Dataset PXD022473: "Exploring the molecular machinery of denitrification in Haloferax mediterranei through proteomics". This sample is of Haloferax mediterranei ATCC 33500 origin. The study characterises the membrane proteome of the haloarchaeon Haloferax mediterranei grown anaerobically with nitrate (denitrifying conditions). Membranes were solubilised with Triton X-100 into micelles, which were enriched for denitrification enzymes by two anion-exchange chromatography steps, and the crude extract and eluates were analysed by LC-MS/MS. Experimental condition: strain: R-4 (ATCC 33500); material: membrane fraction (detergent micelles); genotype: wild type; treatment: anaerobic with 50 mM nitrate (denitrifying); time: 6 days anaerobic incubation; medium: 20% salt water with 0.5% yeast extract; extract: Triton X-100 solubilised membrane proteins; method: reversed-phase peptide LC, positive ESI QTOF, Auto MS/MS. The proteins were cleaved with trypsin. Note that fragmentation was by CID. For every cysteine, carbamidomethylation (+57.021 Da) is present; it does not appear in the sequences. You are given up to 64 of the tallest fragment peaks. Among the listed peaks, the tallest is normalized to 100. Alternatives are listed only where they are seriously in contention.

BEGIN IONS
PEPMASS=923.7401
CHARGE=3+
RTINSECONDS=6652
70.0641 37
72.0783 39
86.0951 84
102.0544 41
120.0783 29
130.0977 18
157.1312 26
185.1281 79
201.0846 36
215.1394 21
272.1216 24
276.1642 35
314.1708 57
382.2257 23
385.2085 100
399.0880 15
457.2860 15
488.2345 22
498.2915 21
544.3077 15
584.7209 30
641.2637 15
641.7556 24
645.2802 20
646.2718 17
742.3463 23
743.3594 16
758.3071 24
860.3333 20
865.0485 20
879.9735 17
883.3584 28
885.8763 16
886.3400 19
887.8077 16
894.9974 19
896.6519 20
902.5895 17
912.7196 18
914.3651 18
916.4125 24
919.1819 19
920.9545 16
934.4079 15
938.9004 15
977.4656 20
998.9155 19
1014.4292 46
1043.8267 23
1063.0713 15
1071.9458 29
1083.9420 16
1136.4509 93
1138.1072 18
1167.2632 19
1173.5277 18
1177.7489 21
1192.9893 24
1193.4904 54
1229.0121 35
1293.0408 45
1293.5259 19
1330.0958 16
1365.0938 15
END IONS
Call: IAEALEDYVESFVLCSECGSPDTR and a sodium ion in place of a proton (+21.982 Da), position not fixed by the fragments [25%]
Observed mass: 2768.198 Da
Peak assignments: P immonium (70.0641); L/I immonium (86.0951); E immonium (102.0544); F immonium (120.0783); a2 (157.1312); b2 (185.1281); AE internal (201.0846); AEA internal (272.1216); y2 (276.1642); b3 (314.1708); b4 (385.2085); b5 (498.2915); y10++ (584.7209); y11++ (641.2637); y15++ (883.3584); y17++ (1014.4292); y18++ (1071.9458); y19++ (1136.4509); y20++ (1192.9893); y20++ isotope (1193.4904); y22++ (1293.0408)